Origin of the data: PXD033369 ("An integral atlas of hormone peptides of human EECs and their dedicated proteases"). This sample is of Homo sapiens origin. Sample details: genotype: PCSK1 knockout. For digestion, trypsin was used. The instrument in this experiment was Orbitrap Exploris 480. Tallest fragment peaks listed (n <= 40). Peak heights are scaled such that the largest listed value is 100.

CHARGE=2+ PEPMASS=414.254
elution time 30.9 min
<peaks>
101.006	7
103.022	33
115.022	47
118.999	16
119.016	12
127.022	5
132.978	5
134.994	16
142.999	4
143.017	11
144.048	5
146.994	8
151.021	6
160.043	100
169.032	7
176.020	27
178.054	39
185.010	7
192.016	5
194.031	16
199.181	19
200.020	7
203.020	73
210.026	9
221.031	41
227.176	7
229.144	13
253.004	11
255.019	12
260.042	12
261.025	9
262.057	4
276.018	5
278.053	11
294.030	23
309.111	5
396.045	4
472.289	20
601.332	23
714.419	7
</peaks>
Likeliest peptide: IIEPSLR (60%)
Precursor neutral mass: 826.493 Da
Labelled peaks: 472.289 y4+ | 601.332 y5+ | 714.419 y6+ | 227.176 b2+ | 199.181 a2+